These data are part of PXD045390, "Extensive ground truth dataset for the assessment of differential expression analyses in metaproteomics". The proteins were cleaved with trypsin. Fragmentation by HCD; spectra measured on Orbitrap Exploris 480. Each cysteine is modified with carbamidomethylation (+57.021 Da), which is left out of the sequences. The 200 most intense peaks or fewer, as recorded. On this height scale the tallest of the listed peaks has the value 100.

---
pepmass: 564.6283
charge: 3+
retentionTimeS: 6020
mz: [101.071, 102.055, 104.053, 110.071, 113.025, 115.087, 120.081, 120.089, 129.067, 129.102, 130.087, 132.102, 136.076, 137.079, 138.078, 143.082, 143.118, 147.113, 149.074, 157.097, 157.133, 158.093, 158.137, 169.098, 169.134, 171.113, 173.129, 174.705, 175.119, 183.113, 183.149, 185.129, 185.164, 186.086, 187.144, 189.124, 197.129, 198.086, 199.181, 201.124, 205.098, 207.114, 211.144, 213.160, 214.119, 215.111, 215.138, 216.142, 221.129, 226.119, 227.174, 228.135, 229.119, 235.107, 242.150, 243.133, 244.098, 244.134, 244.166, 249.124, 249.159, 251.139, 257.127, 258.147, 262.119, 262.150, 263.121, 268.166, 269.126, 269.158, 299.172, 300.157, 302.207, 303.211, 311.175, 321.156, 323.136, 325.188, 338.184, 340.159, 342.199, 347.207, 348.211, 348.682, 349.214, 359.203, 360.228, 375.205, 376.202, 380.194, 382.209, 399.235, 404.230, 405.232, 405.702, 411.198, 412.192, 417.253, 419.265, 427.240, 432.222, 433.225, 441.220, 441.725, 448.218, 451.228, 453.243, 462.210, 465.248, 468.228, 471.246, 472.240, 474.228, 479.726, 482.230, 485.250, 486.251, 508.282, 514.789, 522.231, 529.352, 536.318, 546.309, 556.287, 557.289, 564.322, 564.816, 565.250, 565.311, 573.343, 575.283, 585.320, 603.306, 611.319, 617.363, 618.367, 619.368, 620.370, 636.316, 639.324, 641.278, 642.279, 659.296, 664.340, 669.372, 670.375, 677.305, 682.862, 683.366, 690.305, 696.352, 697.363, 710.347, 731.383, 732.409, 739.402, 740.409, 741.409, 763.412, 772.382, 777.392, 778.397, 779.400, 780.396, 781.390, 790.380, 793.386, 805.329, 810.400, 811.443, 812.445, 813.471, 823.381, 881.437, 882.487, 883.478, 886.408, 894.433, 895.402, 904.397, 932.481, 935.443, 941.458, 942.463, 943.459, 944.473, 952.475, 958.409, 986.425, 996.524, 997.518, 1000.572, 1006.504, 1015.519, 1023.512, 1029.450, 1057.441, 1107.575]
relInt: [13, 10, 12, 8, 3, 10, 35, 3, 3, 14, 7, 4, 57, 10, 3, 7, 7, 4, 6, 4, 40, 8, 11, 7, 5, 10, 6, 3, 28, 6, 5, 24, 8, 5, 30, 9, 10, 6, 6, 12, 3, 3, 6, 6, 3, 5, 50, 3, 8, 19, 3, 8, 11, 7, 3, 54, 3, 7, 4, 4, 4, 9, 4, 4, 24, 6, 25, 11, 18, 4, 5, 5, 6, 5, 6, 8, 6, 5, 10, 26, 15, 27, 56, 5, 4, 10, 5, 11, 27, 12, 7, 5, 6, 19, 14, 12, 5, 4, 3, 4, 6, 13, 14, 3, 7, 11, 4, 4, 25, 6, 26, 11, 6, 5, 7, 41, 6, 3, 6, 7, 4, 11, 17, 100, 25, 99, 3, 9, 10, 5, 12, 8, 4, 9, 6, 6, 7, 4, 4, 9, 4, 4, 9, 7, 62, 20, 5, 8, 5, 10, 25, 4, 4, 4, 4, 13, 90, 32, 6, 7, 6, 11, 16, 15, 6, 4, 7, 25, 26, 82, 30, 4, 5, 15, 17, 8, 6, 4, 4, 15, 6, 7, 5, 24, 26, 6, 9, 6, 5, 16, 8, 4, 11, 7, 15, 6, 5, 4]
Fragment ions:
175.119 y1
338.184 y2
485.250 y3
556.287 y4
669.372 y5
740.409 y6
811.443 y7
882.487 y8
996.524 y9
611.319 y11^2
243.133 b2
342.199 b3
471.246 b4
696.352 b6
810.400 b7
881.437 b8
952.475 b9
1023.512 b10
158.093 y1-NH3
321.156 y2-NH3
468.228 y3-NH3
433.225 y8-NH3^2
781.390 y14-NH3^2
935.443 b9-NH3
215.138 a2
115.087 internal AA-CO
143.082 internal AA
157.133 internal AI-CO
185.129 internal AI
186.086 internal NA
201.124 internal EV-CO
214.119 internal AAA
226.119 internal PQ
229.119 internal EV
340.159 internal PQN
411.198 internal PQNA
101.071 Imm-Q
102.055 Imm-E
120.081 Imm-F
136.076 Imm-Y
137.079 Imm-Y isotope
158.137 internal AI-CO isotope
216.142 a2 isotope
244.134 b2 isotope
486.251 y3 isotope
557.289 y4 isotope
670.375 y5 isotope
741.409 y6 isotope
812.445 y7 isotope
Plausible peptides: {"LEVEPQNAAAIAFYR": "near certain, 99%"}
Chemical formula: C77H118N20O23; Theoretical neutral mass: 1690.8679 Da; Precursor error: -2.8 ppm; Explained intensity: 47%; Bond coverage: 12 of 14; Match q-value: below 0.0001; Order not fixed by the main ion series: L1-E2, P5-Q6
Probably co-isolated: QWFQSIVDDTDSPR (3+, m/z 565.27): y3 359.203, b3 462.210, y4 474.228, b5 677.305, y6 690.305, y7 805.329, y8 904.397